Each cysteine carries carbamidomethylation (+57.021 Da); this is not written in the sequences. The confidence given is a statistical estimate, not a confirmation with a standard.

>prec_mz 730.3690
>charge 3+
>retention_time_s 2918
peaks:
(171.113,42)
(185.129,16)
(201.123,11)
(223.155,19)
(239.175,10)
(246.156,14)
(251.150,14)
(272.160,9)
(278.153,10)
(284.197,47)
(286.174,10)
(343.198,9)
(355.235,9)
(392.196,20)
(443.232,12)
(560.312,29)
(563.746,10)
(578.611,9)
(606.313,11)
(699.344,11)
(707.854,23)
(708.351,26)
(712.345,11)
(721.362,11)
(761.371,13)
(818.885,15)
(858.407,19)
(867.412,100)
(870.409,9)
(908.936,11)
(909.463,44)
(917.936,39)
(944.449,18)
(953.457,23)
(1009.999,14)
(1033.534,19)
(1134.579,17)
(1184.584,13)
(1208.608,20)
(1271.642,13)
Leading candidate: GILATPDYSHTGELQTLNMK
Reliability: near certain, 99%
Calculated mass: 2188.0834 Da
Matched intensity: 59%
Protein match: Isopropylmalate dehydrogenase-like domain-containing protein (PSYICH_LOCUS6603, A0A9P0CSI2)
Order not fixed by the main ion series: G1-I2, Y8-S9, G12-L17, M19-K20
Fragment matches: 278.153 is y_2; 392.196 is y_3; 1033.534 is y_9; 1134.579 is y_10; 1271.642 is y_11; 761.371 is y_13++; 818.885 is y_14++; 867.412 is y_15++; 917.936 is y_16++; 953.457 is y_17++; 1009.999 is y_18++; 171.113 is b_2; 284.197 is b_3; 355.235 is b_4; 858.407 is y_15-H2O++; 908.936 is y_16-H2O++; 944.449 is y_17-H2O++; 185.129 is int. LA; 286.174 is int. LAT; 343.198 is int. LQT

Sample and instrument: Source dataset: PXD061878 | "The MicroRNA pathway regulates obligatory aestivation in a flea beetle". Species: Psylliodes chrysocephalus. The sample: material: whole body, adult females (pool of 4). The proteins underwent trypsin digestion. Acquired on Q Exactive with HCD.